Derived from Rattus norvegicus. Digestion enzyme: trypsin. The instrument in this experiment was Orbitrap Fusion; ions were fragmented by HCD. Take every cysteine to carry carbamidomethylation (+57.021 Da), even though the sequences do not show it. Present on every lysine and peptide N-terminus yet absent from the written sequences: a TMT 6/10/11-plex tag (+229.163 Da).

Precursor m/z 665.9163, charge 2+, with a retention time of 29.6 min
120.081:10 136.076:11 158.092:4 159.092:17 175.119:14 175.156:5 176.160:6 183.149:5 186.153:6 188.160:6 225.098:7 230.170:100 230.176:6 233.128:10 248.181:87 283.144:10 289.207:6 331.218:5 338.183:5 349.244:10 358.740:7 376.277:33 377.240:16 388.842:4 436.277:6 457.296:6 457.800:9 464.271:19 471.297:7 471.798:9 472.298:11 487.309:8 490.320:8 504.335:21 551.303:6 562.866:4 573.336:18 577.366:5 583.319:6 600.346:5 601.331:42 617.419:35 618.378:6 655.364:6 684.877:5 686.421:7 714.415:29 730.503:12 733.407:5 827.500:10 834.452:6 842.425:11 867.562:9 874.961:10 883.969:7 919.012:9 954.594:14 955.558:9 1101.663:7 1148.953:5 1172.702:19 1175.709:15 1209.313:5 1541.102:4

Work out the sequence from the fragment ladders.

The precursor, m/z 665.9163 with charge state 2+, has neutral mass 1329.818 Da.

For the y series, read from the C-terminus and start from water plus a proton (19.018):
y1 376.277: +357.259 = K(+229.16)
y2 504.335: +128.058 = Q
y3 617.419: +113.084 = L/I
y4 730.503: +113.084 = L/I
y5 867.562: +137.059 = H
y6 954.594: +87.032 = S
The whole peptide (MH+) lies 376.23 above the last y ion, matching F with the terminal +229.16

The b ions, taken from the N-terminus, build up from a proton (1.007):
b1 377.240: +376.233 = F with the terminal +229.16
b2 464.271: +87.031 = S
b3 601.331: +137.060 = H
b4 714.415: +113.084 = L/I
b5 827.500: +113.085 = L/I
b6 955.558: +128.058 = Q
Remainder from the last b ion to MH+ minus water: 357.26 = K(+229.16)

Record: peptide FSHILQK, matched; mass 1329.817 Da, calculated. Note that the steps do not separate L from I.

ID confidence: 99%
Matched peaks: Imm-F = 120.081 | tag ion = 230.170 | internal SHI = 338.183 | a1 = 349.244 | y1 = 376.277 | b1 = 377.240 | a2 = 436.277 | b2 = 464.271 | y2-NH3 = 487.309 | y2 = 504.335 | a3 = 573.336 | b3-H2O = 583.319 | b3 = 601.331 | y3 = 617.419 | a4 = 686.421 | b4 = 714.415 | y4 = 730.503 | b5 = 827.500 | y5 = 867.562 | y6 = 954.594 | b6 = 955.558